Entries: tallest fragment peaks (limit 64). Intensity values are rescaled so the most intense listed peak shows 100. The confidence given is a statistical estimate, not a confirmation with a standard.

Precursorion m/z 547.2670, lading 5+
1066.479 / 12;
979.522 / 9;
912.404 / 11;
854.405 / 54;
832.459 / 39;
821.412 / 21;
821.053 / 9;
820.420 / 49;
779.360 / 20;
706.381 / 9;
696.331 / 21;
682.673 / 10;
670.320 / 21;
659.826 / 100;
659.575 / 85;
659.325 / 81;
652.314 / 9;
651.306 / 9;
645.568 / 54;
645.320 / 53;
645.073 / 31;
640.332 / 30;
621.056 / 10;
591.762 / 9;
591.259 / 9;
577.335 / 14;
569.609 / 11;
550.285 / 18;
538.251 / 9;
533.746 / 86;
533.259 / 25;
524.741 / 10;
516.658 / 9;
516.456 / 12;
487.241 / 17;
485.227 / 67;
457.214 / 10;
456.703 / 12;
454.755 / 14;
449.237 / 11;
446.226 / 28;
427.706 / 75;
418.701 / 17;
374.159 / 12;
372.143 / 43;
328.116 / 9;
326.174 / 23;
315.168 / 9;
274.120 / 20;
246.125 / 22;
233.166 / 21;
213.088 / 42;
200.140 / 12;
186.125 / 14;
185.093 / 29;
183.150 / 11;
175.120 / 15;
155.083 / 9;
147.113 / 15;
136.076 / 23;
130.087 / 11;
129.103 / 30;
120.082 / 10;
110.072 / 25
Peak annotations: 147.113 = y1 +K, 446.226 = y4 +PSD, 533.259 = y5 +S, 670.320 = y6 +H, 854.405 = y8 +PS, 427.706 = y8++, 1066.479 = y10 +PD, 533.746 = y10++, 591.259 = y11++ +D, 696.331 = y13++ +PL, 374.159 = b3 +[Acetyl]-GHH, 487.241 = b4 +L, 659.325 = b18+++, 129.103 = y1-H2O, 130.087 = y1-NH3, 652.314 = y6-H2O, 418.701 = y8-H2O++, 524.741 = y10-H2O++, 315.168 = GKE internal, 326.174 = PLD internal, 328.116 = DPD internal, 538.251 = PLDPD internal, 110.072 = imm H, 591.762 = y11++ M+1
Ranked matches: {"[Acetyl]-GHHLPSENLGKEPLDPDPSHSPSDK": 0.99}
Formula: C117H178N34O42
Calculated monoisotopic mass: 2731.2838 Da
Intensity explained: 38%
Cleavages seen: 11 of 24
Protein match: Torsin-1A-interacting protein 2 (TOR1AIP2, Q8NFQ8)
Organism: Homo sapiens
Measured neutral mass: 2731.299 Da
Stretches of unproven order: G1-H3, P5-E12, P13-L14, P16-D17, P22-D24

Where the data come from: Origin (species): Homo sapiens. The digest was prepared with trypsin. Precursor fragmentation: HCD.